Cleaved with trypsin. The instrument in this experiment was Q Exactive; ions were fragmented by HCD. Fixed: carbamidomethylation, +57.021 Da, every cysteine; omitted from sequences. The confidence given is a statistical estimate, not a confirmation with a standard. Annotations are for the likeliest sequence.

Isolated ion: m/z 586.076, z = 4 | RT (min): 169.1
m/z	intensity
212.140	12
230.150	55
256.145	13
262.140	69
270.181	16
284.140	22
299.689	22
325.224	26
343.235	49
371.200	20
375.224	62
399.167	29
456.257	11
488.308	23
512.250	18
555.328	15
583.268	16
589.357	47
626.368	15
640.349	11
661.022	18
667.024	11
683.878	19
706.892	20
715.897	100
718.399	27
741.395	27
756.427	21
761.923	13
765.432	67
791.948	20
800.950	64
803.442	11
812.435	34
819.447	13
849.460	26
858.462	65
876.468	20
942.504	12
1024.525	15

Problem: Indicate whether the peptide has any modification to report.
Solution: No.

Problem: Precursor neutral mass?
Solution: It comes to 2340.275 Da, via (m/z − 1.00728) × 4.

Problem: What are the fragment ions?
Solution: 262.14 = y2 +DK | 375.22 = y3 +I | 488.31 = y4 +I | 589.36 = y5 +T | 718.40 = y6 +E | 819.45 = y7 +T | 876.47 = y8 +G | 715.90 = y13++ | 765.43 = y14++ +V | 800.95 = y15++ +A | 858.46 = y16++ +D | 667.02 = y18+++ +PW | 230.15 = b2 +TK | 343.24 = b3 +L | 626.37 = b5 +PW | 741.40 = b6 +D | 371.20 = b6++ | 812.44 = b7 +A | 456.26 = b8++ +V | 683.88 = b12++ | 761.92 = b14++ +VG | 706.89 = y13-H2O++ | 756.43 = y14-H2O++ | 791.95 = y15-H2O++ | 849.46 = y16-H2O++ | 942.50 = y17-H2O++ | 212.14 = b2-H2O | 325.22 = b3-H2O | 803.44 = b15-H2O++ | 256.15 = int. PW-CO | 284.14 = int. PW | 399.17 = int. PWD | 512.25 = int. LPWD

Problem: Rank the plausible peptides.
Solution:
1. TKLPWDAVGRLEVGTETIIDK (99%)